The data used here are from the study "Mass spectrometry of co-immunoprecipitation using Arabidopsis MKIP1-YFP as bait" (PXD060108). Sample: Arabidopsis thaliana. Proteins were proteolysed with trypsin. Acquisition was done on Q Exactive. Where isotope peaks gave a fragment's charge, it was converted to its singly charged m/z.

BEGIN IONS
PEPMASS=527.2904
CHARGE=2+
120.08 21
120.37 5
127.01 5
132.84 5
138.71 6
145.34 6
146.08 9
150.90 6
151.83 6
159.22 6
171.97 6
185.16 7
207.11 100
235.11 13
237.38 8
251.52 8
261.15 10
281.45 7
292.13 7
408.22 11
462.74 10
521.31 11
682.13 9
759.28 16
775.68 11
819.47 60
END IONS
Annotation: 261.15 is y2 +NK, 408.22 is y3 +F, 521.31 is y4 +I, 819.47 is y8, 235.11 is b2 +SF, 292.13 is b3 +G, 207.11 is a2, 120.08 is imm. F
Candidates, best first:
1. SFGAAVIFNK	0.99
PTMs: none
Elemental formula: C50H76N12O13
Theoretical neutral mass: 1052.5655 Da
Precursor mass error: +0.7 ppm
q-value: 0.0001
Observed mass: 1052.566 Da
Stretches of unproven order: S1-F2, A4-V6, N9-K10